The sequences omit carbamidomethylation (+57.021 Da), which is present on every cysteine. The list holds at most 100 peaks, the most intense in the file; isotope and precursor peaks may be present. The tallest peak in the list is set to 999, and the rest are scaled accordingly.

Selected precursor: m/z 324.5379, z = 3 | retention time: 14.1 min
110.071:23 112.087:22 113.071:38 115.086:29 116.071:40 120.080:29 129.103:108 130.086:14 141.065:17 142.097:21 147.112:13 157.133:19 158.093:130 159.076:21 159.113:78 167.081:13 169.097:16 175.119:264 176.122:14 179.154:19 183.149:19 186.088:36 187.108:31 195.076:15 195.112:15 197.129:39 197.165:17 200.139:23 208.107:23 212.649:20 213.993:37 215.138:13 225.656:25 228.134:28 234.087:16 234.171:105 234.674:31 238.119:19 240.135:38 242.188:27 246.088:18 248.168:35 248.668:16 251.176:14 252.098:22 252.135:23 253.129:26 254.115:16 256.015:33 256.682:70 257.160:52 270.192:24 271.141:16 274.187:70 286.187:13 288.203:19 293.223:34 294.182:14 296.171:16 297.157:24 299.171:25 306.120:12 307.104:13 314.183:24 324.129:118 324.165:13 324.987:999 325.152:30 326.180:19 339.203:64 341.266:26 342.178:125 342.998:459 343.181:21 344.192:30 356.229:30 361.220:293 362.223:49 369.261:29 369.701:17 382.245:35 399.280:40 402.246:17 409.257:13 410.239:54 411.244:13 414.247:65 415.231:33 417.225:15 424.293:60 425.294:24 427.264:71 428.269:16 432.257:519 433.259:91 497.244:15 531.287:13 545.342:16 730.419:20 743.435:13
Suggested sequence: LKNALASVR
How sure: confident
Mods: none
Molecular formula: C42H78N14O12
Calculated mass: 970.5924 Da
Precursor mass error: -0.5 ppm
Bonds covered: 7 of 8
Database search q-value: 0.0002
Source protein: ParA family protein (VC_2773, Q9KNG6)
Residues: 108-116
Taxon: Vibrio cholerae
Neutral mass: 970.592 Da
Stretches of unproven order: L1-K2
Explained peaks: 175.119 [y1]; 274.187 [y2]; 361.220 [y3]; 432.257 [y4]; 545.342 [y5]; 730.419 [y7]; 242.188 [b2]; 356.229 [b3]; 427.264 [b4]; 158.093 [y1-NH3]; 257.160 [y2-NH3]; 344.192 [y3-NH3]; 414.247 [y4-H2O]; 415.231 [y4-NH3]; 339.203 [b3-NH3]; 409.257 [b4-H2O]; 410.239 [b4-NH3]; 141.065 [internal AS-H2O]; 159.076 [internal AS]; 159.113 [internal SV-CO]; 169.097 [internal SV-H2O]; 186.088 [internal NA]; 187.108 [internal SV]; 299.171 [internal NAL]; 314.183 [internal KNA]; 112.087 [imm(R-NH3)]; 176.122 [y1 13C]; 362.223 [y3 13C]; 411.244 [b4-NH3 13C]; 428.269 [b4 13C]; 433.259 [y4 13C]

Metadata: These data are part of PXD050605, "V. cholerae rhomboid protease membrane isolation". Sample: Vibrio cholerae O1 biovar El Tor str. N16961. Recorded for this sample: strain: N16961; material: membrane fraction; fraction: gel band 10. The sample was digested using trypsin. Instrument: Orbitrap Fusion Lumos.